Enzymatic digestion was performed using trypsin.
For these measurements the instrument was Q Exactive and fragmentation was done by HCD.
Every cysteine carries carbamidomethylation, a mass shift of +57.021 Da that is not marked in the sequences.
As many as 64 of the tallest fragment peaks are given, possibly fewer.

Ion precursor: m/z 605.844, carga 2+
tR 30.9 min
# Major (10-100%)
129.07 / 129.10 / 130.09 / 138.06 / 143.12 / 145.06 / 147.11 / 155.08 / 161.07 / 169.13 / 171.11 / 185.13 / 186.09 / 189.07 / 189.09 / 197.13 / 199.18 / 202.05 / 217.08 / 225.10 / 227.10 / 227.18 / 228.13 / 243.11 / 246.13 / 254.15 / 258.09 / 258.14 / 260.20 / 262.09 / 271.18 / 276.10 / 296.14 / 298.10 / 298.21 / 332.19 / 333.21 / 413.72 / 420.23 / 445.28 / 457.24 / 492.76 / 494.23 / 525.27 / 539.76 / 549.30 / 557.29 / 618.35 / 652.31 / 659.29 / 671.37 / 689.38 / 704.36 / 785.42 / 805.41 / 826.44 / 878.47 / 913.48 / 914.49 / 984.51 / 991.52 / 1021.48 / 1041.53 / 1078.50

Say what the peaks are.
147.11 is y1 | 333.21 is y3 | 618.35 is y6 | 689.38 is y7 | 826.44 is y8 | 413.72 is y8 2+ | 913.48 is y9 | 457.24 is y9 2+ | 984.51 is y10 | 492.76 is y10 2+ | 549.30 is y11 2+ | 227.18 is b2 | 298.21 is b3 | 878.47 is b9 | 129.10 is y1-H2O | 130.09 is y1-NH3 | 671.37 is y7-H2O | 199.18 is a2 | 296.14 is int(ASH)

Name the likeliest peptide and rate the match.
{"ILASHAGLDSVK": "very high"}

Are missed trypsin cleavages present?
None present.

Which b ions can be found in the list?
b2, b3 and b9.

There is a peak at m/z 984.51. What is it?
The signal at m/z 984.51 corresponds to y10, namely the last 10 residues (ASHAGLDSVK), charge 1+.